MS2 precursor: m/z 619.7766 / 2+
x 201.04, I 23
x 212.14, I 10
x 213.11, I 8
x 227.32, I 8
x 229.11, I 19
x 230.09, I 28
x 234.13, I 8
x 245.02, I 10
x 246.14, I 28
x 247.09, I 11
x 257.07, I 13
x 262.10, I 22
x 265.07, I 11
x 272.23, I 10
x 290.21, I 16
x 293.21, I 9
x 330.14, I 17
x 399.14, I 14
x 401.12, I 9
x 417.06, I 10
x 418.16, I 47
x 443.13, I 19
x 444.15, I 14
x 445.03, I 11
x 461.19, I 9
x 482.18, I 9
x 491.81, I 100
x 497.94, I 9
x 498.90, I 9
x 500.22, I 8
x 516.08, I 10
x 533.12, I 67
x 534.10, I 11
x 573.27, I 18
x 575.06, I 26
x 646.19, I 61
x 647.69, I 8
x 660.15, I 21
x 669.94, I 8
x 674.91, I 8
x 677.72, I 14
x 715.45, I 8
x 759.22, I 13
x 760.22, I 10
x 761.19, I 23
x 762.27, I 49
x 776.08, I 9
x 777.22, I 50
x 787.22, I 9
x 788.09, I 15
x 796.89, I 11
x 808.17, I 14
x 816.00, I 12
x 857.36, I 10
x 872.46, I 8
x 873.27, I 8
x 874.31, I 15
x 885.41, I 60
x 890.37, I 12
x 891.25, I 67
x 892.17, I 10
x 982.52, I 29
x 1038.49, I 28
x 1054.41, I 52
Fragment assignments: 229.11 [y2], 1038.49 [y9], 201.04 [b2], 330.14 [b3], 417.06 [b4], 399.14 [b4-H2O]
ID: EAESM[Oxidation]ATHHLP
Estimated confidence: weak
Could also be: nothing close

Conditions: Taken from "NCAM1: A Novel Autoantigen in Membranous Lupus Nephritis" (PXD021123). The sample originates from Homo sapiens. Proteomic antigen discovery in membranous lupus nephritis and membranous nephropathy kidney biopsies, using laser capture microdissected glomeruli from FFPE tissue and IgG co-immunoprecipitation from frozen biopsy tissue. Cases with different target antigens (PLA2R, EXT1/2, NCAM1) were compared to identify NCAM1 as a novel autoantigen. Peptides were produced with trypsin as the protease. Run on Orbitrap Fusion Lumos. MS2 resolution: low (0.5 m/z tolerance).